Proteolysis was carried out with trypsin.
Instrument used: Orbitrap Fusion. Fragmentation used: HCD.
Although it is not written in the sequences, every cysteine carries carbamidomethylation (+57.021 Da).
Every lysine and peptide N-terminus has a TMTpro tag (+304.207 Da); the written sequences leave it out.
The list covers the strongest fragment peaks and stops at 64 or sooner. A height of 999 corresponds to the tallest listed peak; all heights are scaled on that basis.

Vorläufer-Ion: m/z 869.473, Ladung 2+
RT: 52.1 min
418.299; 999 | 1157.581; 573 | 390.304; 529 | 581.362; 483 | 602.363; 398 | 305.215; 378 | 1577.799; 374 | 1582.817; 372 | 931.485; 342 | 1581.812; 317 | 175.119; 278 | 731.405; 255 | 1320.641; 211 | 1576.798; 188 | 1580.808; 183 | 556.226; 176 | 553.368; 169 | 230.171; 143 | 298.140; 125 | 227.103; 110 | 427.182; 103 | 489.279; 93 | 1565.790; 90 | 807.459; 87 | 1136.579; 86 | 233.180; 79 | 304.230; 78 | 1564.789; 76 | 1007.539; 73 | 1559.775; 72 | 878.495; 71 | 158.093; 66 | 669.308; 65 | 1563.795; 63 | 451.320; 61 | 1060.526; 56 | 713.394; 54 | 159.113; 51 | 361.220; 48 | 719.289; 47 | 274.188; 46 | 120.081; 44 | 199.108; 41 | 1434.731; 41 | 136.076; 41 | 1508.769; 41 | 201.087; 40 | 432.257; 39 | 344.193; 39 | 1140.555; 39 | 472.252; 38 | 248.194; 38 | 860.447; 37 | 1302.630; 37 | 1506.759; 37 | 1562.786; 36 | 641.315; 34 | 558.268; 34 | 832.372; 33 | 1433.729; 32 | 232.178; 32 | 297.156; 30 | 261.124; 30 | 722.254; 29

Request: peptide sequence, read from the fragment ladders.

Neutral precursor mass: 1736.931 Da, from m/z 869.473 at charge 2+.

y ladder from the C-terminus, baseline water + proton = 19.018:
y1 175.119: +156.101 = R
y2 274.188: +99.069 = V
y3 361.220: +87.032 = S
y4 432.257: +71.037 = A
y5 489.279: +57.022 = G
y6 602.363: +113.084 = L/I
y7 731.405: +129.042 = E
y8 860.447: +129.042 = E
y9 931.485: +71.038 = A
y10 1060.526: +129.041 = E
y11 1157.581: +97.055 = P
y12 1320.641: +163.060 = Y
The last y ion falls 417.30 short of MH+, which corresponds to L/I with the terminal +304.21

b series read N-terminus first; origin at a proton (1.007):
b1 418.299: +417.292 = L/I with the terminal +304.21
b2 581.362: +163.063 = Y
b4 807.459: +226.097 = a gap (could be E + P, in either order)
b5 878.495: +71.036 = A
b6 1007.539: +129.044 = E
b7 1136.579: +129.040 = E

The peptide LYPEAEEIGASVR is the match, with a theoretical mass of 1736.927 Da. Caveat: nothing in these steps tells L from I.

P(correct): 99%
Peak labels: 136.076 = Y immonium, 158.093 = y1-NH3, 175.119 = y1, 199.108 = internal-PE-CO, 201.087 = internal-EA, 227.103 = internal-PE, 261.124 = internal-YP, 274.188 = y2, 298.140 = internal-PEA, 305.215 = tag ion, 344.193 = y3-NH3, 361.220 = y3, 390.304 = a1, 418.299 = b1, 427.182 = internal-PEAE, 432.257 = y4, 472.252 = y5-NH3, 489.279 = y5, 553.368 = a2, 556.226 = internal-PEAEE, 581.362 = b2, 602.363 = y6, 669.308 = internal-PEAEEI, 713.394 = y7-H2O, 731.405 = y7, 807.459 = b4, 860.447 = y8, 878.495 = b5, 931.485 = y9, 1007.539 = b6, 1060.526 = y10, 1136.579 = b7, 1140.555 = y11-NH3, 1157.581 = y11, 1302.630 = y12-H2O, 1320.641 = y12